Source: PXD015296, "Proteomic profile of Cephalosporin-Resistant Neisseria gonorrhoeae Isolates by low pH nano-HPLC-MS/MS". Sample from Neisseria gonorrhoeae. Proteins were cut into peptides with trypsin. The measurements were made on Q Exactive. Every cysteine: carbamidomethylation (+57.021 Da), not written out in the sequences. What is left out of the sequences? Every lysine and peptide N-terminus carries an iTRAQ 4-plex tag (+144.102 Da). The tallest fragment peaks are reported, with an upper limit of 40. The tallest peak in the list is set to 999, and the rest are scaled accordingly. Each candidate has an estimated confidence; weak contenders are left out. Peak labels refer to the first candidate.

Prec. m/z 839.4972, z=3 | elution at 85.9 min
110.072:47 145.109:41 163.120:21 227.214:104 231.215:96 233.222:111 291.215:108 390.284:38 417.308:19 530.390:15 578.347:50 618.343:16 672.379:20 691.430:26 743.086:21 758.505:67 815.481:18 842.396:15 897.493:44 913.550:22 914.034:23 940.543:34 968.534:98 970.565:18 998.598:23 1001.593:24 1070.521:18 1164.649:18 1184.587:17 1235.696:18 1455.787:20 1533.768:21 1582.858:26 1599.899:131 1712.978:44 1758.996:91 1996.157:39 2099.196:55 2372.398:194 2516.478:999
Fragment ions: 291.22 (y1 +K) | 390.28 (y2 +V) | 578.35 (y4 +GM) | 691.43 (y5 +I) | 815.48 (y14^2) | 1759.00 (y15 +E) | 417.31 (b1 +K) | 530.39 (b2 +I) | 758.51 (b4 +ID) | 1001.59 (b7 +EGG) | 1599.90 (b12) | 1712.98 (b13 +I) | 913.55 (b14^2 +I) | 1996.16 (b16 +IG) | 998.60 (b16^2) | 1582.86 (b12-17) | 2516.48 (precursor) | 145.11 (tag ion)
Candidates: {"KIIDEGGLVRDDIIIGMVK": "99%"}
Mods: only the fixed ones | Formula: C104[13C]9H198N27[15N]3O31S | Precursor error: -3.0 ppm | Cleavages seen: 12 of 18 | Taxon: Neisseria gonorrhoeae